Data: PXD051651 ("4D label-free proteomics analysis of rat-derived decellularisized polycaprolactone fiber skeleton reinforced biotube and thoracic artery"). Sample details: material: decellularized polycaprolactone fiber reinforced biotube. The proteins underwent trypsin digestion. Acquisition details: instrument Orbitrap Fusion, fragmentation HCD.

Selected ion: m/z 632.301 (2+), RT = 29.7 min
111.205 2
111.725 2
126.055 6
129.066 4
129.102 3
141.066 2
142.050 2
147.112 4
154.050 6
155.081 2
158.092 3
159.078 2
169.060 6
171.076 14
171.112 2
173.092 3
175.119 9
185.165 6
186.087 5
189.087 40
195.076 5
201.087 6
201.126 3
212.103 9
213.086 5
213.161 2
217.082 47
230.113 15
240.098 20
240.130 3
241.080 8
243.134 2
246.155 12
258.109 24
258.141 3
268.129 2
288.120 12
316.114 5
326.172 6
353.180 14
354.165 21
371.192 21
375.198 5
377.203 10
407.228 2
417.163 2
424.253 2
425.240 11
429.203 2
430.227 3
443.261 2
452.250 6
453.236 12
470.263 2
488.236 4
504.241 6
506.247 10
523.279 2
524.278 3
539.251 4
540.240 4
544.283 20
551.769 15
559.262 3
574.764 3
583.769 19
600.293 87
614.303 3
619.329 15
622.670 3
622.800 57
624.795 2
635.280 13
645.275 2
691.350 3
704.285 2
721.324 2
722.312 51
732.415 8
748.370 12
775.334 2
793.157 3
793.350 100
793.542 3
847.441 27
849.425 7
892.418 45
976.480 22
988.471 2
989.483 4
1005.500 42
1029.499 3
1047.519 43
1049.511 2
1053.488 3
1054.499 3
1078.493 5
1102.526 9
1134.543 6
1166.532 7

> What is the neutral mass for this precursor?
1262.587 Da, i.e. (m/z − 1.00728) × 2.

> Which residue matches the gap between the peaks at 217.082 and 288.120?
Gap: 71.038 | Match: alanine (A) | Residue mass: 71.037

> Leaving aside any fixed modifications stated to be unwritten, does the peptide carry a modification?
The answer is no.

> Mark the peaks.
147.112 is y1 +K, 377.203 is y3 +TE, 506.247 is y4 +E, 619.329 is y5 +L, 732.415 is y6 +I, 847.441 is y7 +D, 976.480 is y8 +E, 1047.519 is y9 +A, 217.082 is b2 +SE, 288.120 is b3 +A, 417.163 is b4 +E, 645.275 is b6 +DI, 129.102 is y1-H2O, 258.141 is y2-H2O, 488.236 is y4-H2O, 1029.499 is y9-H2O, 189.087 is a2, 316.114 is internal-AED

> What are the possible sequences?
1. SEAEDILETEK - 99%
Another precursor seems to contribute: QELVASMEEAR/2 at m/z 631.81, with 175.119 is y1, 246.155 is y2, 258.109 is b2, 371.192 is b3, 375.198 is y3, 470.263 is b4, 504.241 is y4, 635.280 is y5, 722.312 is y6, 793.350 is y7, 892.418 is y8, 1005.500 is y9, 1134.543 is y10